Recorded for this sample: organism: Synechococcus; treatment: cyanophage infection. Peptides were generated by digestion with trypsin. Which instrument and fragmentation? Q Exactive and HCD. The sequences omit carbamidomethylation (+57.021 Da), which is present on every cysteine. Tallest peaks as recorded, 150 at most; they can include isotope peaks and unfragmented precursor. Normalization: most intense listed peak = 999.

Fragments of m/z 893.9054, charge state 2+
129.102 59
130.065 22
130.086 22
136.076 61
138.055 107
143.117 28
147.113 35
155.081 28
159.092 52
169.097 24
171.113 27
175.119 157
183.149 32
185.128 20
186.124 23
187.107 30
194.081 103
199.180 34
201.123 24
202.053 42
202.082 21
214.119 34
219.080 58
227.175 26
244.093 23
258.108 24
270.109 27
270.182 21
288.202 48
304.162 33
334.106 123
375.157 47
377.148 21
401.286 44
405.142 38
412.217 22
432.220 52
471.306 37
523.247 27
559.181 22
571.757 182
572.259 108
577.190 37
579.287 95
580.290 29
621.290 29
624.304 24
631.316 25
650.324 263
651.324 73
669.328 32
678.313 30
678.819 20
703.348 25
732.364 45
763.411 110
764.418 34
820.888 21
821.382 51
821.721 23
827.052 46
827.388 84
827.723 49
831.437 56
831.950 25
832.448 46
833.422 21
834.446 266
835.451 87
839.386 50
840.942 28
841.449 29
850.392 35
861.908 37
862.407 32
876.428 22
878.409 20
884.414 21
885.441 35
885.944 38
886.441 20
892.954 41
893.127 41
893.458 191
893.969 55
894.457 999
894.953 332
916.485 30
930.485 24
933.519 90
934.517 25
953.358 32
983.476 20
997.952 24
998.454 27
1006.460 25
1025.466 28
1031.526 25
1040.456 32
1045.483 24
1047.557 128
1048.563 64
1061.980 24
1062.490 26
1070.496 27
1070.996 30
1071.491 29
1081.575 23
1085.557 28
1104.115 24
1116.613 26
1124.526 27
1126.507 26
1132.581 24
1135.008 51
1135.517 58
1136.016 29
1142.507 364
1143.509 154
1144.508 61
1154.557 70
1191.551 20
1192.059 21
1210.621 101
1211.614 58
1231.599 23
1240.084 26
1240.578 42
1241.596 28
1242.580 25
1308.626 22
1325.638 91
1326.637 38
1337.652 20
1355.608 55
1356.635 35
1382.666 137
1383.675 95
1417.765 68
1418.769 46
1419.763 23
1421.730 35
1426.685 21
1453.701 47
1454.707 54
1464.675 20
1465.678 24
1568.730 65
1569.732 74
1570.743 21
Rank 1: AM(+15.99)DAGDYNVAIAFQER
Conf.: 99%
Elemental formula: C76H115N21O27S
Theoretical neutral mass: 1785.7992 Da
Error: -1.7 ppm
Share of listed intensity explained: 33%
Neutral mass: 1785.796 Da
Annotation:
136.076: immonium Y
155.081: b2-CH4SO
175.119: y1
219.080: b2
244.093: internal DAG
270.109: b3-CH4SO
304.162: y2
334.106: b3
377.148: a4
405.142: b4
432.220: y3
559.181: b6-H2O
577.190: b6
579.287: y4
580.290: y4 13C
650.324: y5
651.324: y5 13C
763.411: y6
764.418: y6 13C
834.446: y7
835.451: y7 13C
861.908: p-CH4SO(2+)
862.407: p-CH4SO(2+) 13C
916.485: y8-NH3
933.519: y8
934.517: y8 13C
953.358: b9
1047.557: y9
1048.563: y9 13C
1210.621: y10
1308.626: y11-NH3
1325.638: y11
1326.637: y11 13C
1382.666: y12
1383.675: y12 13C
1453.701: y13
1454.707: y13 13C
1568.730: y14
1569.732: y14 13C
1570.743: y14 13C2